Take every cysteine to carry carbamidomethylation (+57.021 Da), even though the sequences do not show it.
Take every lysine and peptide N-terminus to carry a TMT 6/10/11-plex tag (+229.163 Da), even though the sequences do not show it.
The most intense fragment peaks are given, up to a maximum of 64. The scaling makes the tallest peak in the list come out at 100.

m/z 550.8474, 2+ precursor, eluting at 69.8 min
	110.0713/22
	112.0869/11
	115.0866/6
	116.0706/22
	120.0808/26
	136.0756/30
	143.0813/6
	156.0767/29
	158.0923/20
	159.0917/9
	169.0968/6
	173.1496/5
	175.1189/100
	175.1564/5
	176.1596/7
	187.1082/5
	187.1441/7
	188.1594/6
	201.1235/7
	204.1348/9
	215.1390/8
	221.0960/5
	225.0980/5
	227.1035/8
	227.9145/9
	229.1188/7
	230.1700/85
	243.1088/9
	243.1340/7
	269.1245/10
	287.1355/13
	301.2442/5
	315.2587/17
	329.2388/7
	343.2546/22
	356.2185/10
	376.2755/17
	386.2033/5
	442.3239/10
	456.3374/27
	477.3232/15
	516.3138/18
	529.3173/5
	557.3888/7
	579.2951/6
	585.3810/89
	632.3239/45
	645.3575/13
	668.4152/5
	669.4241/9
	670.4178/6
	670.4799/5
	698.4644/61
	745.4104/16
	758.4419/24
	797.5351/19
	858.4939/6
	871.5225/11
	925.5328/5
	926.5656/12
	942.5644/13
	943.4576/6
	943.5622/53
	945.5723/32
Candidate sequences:
1. LLEIVER	99%
Elemental formula: C47[13C]4H90N11[15N]O14; Precursor mass error: -0.1 ppm; Bonds covered: 6 of 6; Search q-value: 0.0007; From protein: Twinfilin-1 (TWF1, Q12792); Location: 279-285; Taxon: Homo sapiens; Measured neutral mass: 1099.680 Da
Ions assigned:
	110.0713/22 (?)
	112.0869/11 (imm R-NH3)
	115.0866/6 (?)
	116.0706/22 (?)
	120.0808/26 (?)
	136.0756/30 (?)
	143.0813/6 (?)
	156.0767/29 (?)
	158.0923/20 (y1-NH3+)
	159.0917/9 (?)
	169.0968/6 (?)
	173.1496/5 (?)
	175.1189/100 (y1+)
	175.1564/5 (?)
	176.1596/7 (?)
	187.1082/5 (?)
	187.1441/7 (?)
	188.1594/6 (?)
	201.1235/7 (VE-CO internal)
	204.1348/9 (?)
	215.1390/8 (LE-CO internal)
	221.0960/5 (?)
	225.0980/5 (?)
	227.1035/8 (?)
	227.9145/9 (?)
	229.1188/7 (VE internal)
	230.1700/85 (tag ion)
	243.1088/9 (?)
	243.1340/7 (LE internal)
	269.1245/10 (?)
	287.1355/13 (y2-NH3+)
	301.2442/5 (?)
	315.2587/17 (a1+)
	329.2388/7 (?)
	343.2546/22 (b1+)
	356.2185/10 (LEI internal)
	376.2755/17 (?)
	386.2033/5 (y3-NH3+)
	442.3239/10 (?)
	456.3374/27 (b2+)
	477.3232/15 (?)
	516.3138/18 (y4+)
	529.3173/5 (?)
	557.3888/7 (a3+)
	579.2951/6 (?)
	585.3810/89 (b3+)
	632.3239/45 (?)
	645.3575/13 (y5+)
	668.4152/5 (?)
	669.4241/9 (?)
	670.4178/6 (?)
	670.4799/5 (?)
	698.4644/61 (b4+)
	745.4104/16 (?)
	758.4419/24 (y6+)
	797.5351/19 (b5+)
	858.4939/6 (?)
	871.5225/11 (?)
	925.5328/5 (?)
	926.5656/12 (?)
	942.5644/13 (?)
	943.4576/6 (?)
	943.5622/53 (?)
	945.5723/32 (?)

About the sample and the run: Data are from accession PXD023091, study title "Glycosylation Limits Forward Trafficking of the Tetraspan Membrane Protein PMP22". The sample material stems from Homo sapiens. Sample details: strain: HEK293; material: cell lysate; treatment: anti-myc co-immunoprecipitation (PMP22 bait); extract: anti-myc immunoprecipitate; method: TMT 6-plex, MudPIT LC-MS/MS. Digestion protease: trypsin. Fragment ions were generated by HCD.